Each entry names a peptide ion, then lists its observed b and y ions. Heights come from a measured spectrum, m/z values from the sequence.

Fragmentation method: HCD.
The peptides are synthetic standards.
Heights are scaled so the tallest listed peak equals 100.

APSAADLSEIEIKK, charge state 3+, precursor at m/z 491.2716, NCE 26
1. [147.113, 8] (y1)
2. [169.097, 22] (b2)
3. [194.650, 1] (y3++)
4. [256.129, 6] (b3)
5. [259.171, 1] (y4++)
6. [275.208, 8] (y2)
7. [315.713, 10] (y5++)
8. [327.166, 5] (b4)
9. [380.234, 2] (y6++)
10. [388.292, 9] (y3)
11. [398.203, 1] (b5)
12. [423.750, 11] (y7++)
13. [480.292, 10] (y8++)
14. [513.230, 14] (b6)
15. [517.334, 23] (y4)
16. [537.806, 7] (y9++)
17. [573.324, 24] (y10++)
18. [608.843, 22] (y11++)
19. [626.314, 7] (b7)
20. [630.419, 24] (y5)
21. [652.359, 100] (y12++)
22. [700.885, 33] (y13++)
23. [713.346, 2] (b8)
24. [759.461, 16] (y6)
25. [842.389, 5] (b9)
26. [846.493, 22] (y7)
27. [955.473, 1] (b10)
28. [959.577, 6] (y8)
29. [1074.604, 5] (y9)
30. [1084.516, 1] (b11)
31. [1145.641, 5] (y10)
32. [1216.678, 1] (y11)
33. [1303.710, 1] (y12)

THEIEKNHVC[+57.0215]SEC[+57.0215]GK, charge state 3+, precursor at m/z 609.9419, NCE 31
1. [147.113, 3] (y1)
2. [204.134, 3] (y2)
3. [239.114, 29] (b2)
4. [364.165, 6] (y3)
5. [368.156, 10] (b3)
6. [481.241, 5] (b4)
7. [488.702, 4] (y8++)
8. [495.244, 4] (b8++)
9. [544.778, 4] (b9++)
10. [545.724, 4] (y9++)
11. [580.240, 4] (y5)
12. [609.771, 9] (y10++)
13. [610.283, 100] (b5)
14. [674.293, 8] (y11++)
15. [730.835, 20] (y12++)
16. [740.270, 14] (y6)
17. [795.356, 39] (y13++)
18. [839.339, 9] (y7)
19. [841.357, 3] (b14++)
20. [1090.440, 3] (y9)

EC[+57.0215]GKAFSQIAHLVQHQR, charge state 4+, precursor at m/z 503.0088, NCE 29
1. [175.119, 11] (y1)
2. [220.622, 5] (y3++)
3. [284.651, 1] (y4++)
4. [290.081, 6] (b2)
5. [303.178, 14] (y2)
6. [306.507, 9] (y7+++)
7. [330.186, 9] (y8+++)
8. [334.185, 4] (y5++)
9. [367.881, 8] (y9+++)
10. [390.671, 1] (b7++)
11. [390.727, 12] (y6++)
12. [410.567, 2] (y10+++)
13. [439.578, 11] (y11+++)
14. [440.236, 27] (y3)
15. [454.700, 1] (b8++)
16. [459.257, 67] (y7++)
17. [488.600, 5] (y12+++)
18. [494.775, 100] (y8++)
19. [512.279, 6] (y13+++)
20. [551.317, 74] (y9++)
21. [554.978, 5] (y14+++)
22. [568.295, 41] (y4)
23. [573.985, 47] (y15+++)
24. [612.305, 2] (b16+++)
25. [615.347, 19] (y10++)
26. [627.328, 22] (y16+++)
27. [658.863, 40] (y11++)
28. [667.363, 32] (y5)
29. [671.832, 2] (b12++)
30. [693.302, 3] (b6)
31. [721.366, 4] (b13++)
32. [732.397, 13] (y12++)
33. [767.916, 20] (y13++)
34. [780.448, 21] (y6)
35. [908.393, 4] (b8)
36. [917.506, 4] (y7)
37. [988.544, 2] (y8)

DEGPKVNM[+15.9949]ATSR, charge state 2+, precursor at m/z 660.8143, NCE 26
1. [175.119, 2] (y1)
2. [363.199, 2] (y3)
3. [510.269, 21] (y9++)
4. [527.246, 6] (b5)
5. [538.779, 80] (y10++)
6. [603.301, 100] (y11++)
7. [626.314, 10] (b6)
8. [695.314, 16] (y6)
9. [794.383, 12] (y7)
10. [1076.552, 2] (y10)

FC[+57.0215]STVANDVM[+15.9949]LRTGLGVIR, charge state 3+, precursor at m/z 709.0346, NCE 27
1. [175.119, 5] (y1)
2. [308.106, 31] (b2)
3. [395.138, 5] (b3)
4. [496.186, 2] (b4)
5. [566.337, 2] (y10++)
6. [595.254, 2] (b5)
7. [615.871, 10] (y11++)
8. [673.385, 5] (y12++)
9. [730.406, 20] (y13++)
10. [765.925, 65] (y14++)
11. [815.459, 31] (y15++)
12. [865.983, 26] (y16++)
13. [909.499, 100] (y17++)
14. [989.514, 11] (y18++)

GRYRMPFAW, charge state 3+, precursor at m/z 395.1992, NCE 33
1. [205.097, 77] (y1)
2. [214.130, 6] (b2)
3. [267.151, 29] (b4++)
4. [276.134, 7] (y2)
5. [332.671, 21] (b5++)
6. [381.197, 25] (b6++)
7. [454.732, 100] (b7++)
8. [490.250, 41] (b8++)
9. [533.294, 5] (b4)
10. [761.388, 6] (b6)
11. [908.456, 15] (b7)

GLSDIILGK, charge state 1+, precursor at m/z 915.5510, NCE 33
1. [147.113, 7] (y1)
2. [171.113, 18] (b2)
3. [204.134, 25] (y2)
4. [258.145, 7] (b3)
5. [317.218, 53] (y3)
6. [373.172, 79] (b4)
7. [430.302, 37] (y4)
8. [486.256, 100] (b5)
9. [543.386, 10] (y5)
10. [599.340, 37] (b6)
11. [658.413, 3] (y6)
12. [712.424, 4] (b7)
13. [745.445, 4] (y7)
14. [769.445, 1] (b8)
15. [858.529, 1] (y8)

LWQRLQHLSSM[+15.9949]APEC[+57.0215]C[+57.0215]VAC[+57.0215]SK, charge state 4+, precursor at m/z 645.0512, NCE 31
1. [147.113, 14] (y1)
2. [234.145, 15] (y2)
3. [282.644, 2] (y5++)
4. [300.171, 3] (b2)
5. [362.659, 3] (y6++)
6. [394.175, 21] (y3)
7. [417.232, 1] (b10+++)
8. [442.675, 12] (y7++)
9. [465.213, 53] (y4)
10. [481.770, 9] (b7++)
11. [489.922, 1] (b12+++)
12. [522.273, 2] (b13+++)
13. [538.312, 11] (b8++)
14. [555.722, 26] (y9++)
15. [564.281, 31] (y5)
16. [565.287, 11] (b14+++)
17. [581.828, 10] (b9++)
18. [584.330, 2] (b4)
19. [591.241, 2] (y10++)
20. [625.344, 24] (b10++)
21. [697.414, 2] (b5)
22. [698.861, 51] (b11++)
23. [724.312, 33] (y6)
24. [734.380, 100] (b12++)
25. [782.906, 2] (b13++)
26. [825.473, 8] (b6)
27. [847.428, 28] (b14++)
28. [884.342, 28] (y7)
29. [927.443, 3] (b15++)
30. [1007.458, 2] (b16++)
31. [1013.385, 7] (y8)
32. [1075.616, 6] (b8)
33. [1110.438, 6] (y9)
34. [1467.753, 2] (b12)

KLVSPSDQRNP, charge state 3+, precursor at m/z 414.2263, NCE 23
1. [116.071, 64] (y1)
2. [230.114, 5] (y2)
3. [242.186, 8] (b2)
4. [257.640, 7] (y4++)
5. [263.173, 3] (b5++)
6. [306.689, 9] (b6++)
7. [315.154, 14] (y5++)
8. [341.255, 36] (b3)
9. [358.670, 3] (y6++)
10. [386.215, 56] (y3)
11. [407.196, 27] (y7++)
12. [428.287, 92] (b4)
13. [450.712, 15] (y8++)
14. [506.283, 12] (b9++)
15. [514.273, 75] (y4)
16. [525.340, 6] (b5)
17. [563.304, 100] (b10++)
18. [612.372, 17] (b6)
19. [629.300, 79] (y5)
20. [716.332, 28] (y6)
21. [727.398, 13] (b7)

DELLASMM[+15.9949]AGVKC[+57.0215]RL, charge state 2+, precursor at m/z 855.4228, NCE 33
1. [132.102, 5] (y1)
2. [245.077, 100] (b2)
3. [288.203, 6] (y2)
4. [358.161, 80] (b3)
5. [448.234, 12] (y3)
6. [471.245, 20] (b4)
7. [475.749, 4] (y8++)
8. [541.269, 4] (y9++)
9. [542.282, 7] (b5)
10. [576.329, 16] (y4)
11. [584.785, 8] (y10++)
12. [620.304, 11] (y11++)
13. [629.314, 4] (b6)
14. [675.397, 5] (y5)
15. [676.846, 8] (y12++)
16. [732.419, 18] (y6)
17. [789.875, 5] (b14++)
18. [797.909, 2] (y14++)
19. [803.456, 19] (y7)
20. [950.491, 9] (y8)
21. [1081.531, 7] (y9)
22. [1168.563, 22] (y10)
23. [1239.601, 20] (y11)
24. [1352.685, 6] (y12)

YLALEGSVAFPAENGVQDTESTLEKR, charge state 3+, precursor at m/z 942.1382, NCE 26
1. [175.119, 8] (y1)
2. [277.155, 37] (b2)
3. [348.192, 50] (b3)
4. [461.276, 7] (b4)
5. [482.259, 6] (y8++)
6. [590.318, 14] (b5)
7. [734.372, 6] (b7)
8. [887.434, 100] (y16++)
9. [960.969, 47] (y17++)
10. [963.511, 8] (y8)
11. [996.487, 56] (y18++)
12. [1046.021, 24] (y19++)
13. [1089.537, 15] (y20++)
14. [1118.048, 52] (y21++)
15. [1182.569, 51] (y22++)
16. [1206.596, 13] (y10)
17. [1239.111, 21] (y23++)
18. [1274.630, 21] (y24++)
19. [1773.861, 10] (y16)

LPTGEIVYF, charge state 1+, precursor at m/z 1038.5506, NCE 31
1. [211.144, 8] (b2)
2. [312.192, 4] (b3)
3. [329.150, 6] (y2)
4. [369.213, 5] (b4)
5. [498.256, 100] (b5)
6. [611.340, 46] (b6)
7. [710.408, 23] (b7)
8. [873.472, 6] (b8)

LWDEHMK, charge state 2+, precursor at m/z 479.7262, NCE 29
1. [147.113, 6] (y1)
2. [278.153, 8] (y2)
3. [300.171, 15] (b2)
4. [341.153, 1] (b5++)
5. [415.212, 14] (y3)
6. [423.184, 9] (y6++)
7. [544.255, 19] (y4)
8. [659.282, 100] (y5)
9. [681.299, 2] (b5)
10. [812.340, 1] (b6)
11. [845.361, 70] (y6)

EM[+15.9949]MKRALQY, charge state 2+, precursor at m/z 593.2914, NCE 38
1. [182.081, 45] (y1)
2. [277.085, 23] (b2)
3. [310.140, 12] (y2)
4. [389.732, 5] (y6++)
5. [455.252, 8] (y7++)
6. [502.754, 6] (b8++)
7. [528.770, 6] (y8++)
8. [650.362, 40] (y5)
9. [692.322, 7] (b5)
10. [763.359, 5] (b6)
11. [778.457, 48] (y6)
12. [876.443, 13] (b7)
13. [909.497, 100] (y7)
14. [1004.502, 4] (b8)